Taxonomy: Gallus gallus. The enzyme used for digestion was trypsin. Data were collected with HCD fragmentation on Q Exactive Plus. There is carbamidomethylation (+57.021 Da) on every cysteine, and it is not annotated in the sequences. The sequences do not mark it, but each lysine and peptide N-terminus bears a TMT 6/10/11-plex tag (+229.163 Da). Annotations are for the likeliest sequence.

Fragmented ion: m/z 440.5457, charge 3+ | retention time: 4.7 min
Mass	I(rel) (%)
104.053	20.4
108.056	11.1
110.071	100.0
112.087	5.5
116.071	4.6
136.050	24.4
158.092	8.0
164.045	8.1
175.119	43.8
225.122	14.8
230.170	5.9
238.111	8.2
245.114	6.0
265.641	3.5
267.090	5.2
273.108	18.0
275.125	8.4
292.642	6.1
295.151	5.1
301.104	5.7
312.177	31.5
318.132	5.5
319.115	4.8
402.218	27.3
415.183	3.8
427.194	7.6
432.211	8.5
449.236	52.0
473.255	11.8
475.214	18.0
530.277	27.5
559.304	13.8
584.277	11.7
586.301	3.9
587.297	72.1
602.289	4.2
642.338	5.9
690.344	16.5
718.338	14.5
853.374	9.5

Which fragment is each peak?
175.119 is y_1 +R, 312.177 is y_2 +H, 449.236 is y_3 +H, 225.122 is y_3^2, 602.289 is y_4 +H[Oxidation], 402.218 is b_2 +GN[Deamidated], 473.255 is b_3 +A, 530.277 is b_4 +G, 587.297 is b_5 +G, 718.338 is b_6 +M, 158.092 is y_1-NH3, 295.151 is y_2-NH3, 432.211 is y_3-NH3, 584.277 is y_4-H2O, 853.374 is b_7-H2O, 427.194 is b_7-H2O^2, 559.304 is a_5, 690.344 is a_6, 275.125 is HH internal, 104.053 is imm(M), 110.071 is imm(H), 112.087 is imm(R-NH3), 230.170 is whole tag

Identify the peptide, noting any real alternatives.
GN[Deamidated]AGGMH[Oxidation]HHR
ID confidence: very high, 98%

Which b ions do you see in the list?
b2, b3, b4, b5 and b6.

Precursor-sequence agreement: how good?
The theoretical value, m/z 440.5457, yields a relative error of +0.1 ppm.